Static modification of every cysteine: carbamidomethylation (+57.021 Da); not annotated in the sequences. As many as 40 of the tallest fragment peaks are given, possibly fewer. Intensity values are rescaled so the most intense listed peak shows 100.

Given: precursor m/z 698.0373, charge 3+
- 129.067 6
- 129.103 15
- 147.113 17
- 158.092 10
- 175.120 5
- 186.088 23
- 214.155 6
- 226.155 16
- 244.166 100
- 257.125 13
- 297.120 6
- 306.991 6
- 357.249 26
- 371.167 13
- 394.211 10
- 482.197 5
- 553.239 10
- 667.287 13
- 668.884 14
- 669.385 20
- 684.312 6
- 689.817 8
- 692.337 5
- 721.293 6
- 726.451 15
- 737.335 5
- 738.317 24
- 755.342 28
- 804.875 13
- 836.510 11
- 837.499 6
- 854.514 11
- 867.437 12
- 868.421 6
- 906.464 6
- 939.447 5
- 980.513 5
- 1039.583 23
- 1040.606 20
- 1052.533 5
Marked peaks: 147.113 -> y1, 244.166 -> y2, 357.249 -> y3, 726.451 -> y6, 854.514 -> y7, 1039.583 -> y9, 668.884 -> y12++, 186.088 -> b2, 371.167 -> b4, 684.312 -> b7, 755.342 -> b8, 129.103 -> y1-H2O, 226.155 -> y2-H2O, 980.513 -> y19-NH3++, 482.197 -> b5-NH3, 667.287 -> b7-NH3, 737.335 -> b8-H2O, 738.317 -> b8-NH3, 158.092 -> a2, 129.067 -> internal AG, 257.125 -> internal QQ, 669.385 -> y12++ iso1
Leading candidate: NAGQQGQAPSLGQQQQILPK as its M+1 isotope
Confidence: probable
Modified residues: none
Molecular formula: C88H147N29O30
Calculated mass: 2090.0869 Da
Share of listed intensity explained: 73%
Cleavages seen: 10 of 19
Protein: Mediator of RNA polymerase II transcription subunit 13 (MED13, Q9UHV7)
Residues: 436-455
Organism: Homo sapiens

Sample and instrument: Derived from Homo sapiens. For digestion, trypsin was used. Method used for fragmentation: HCD.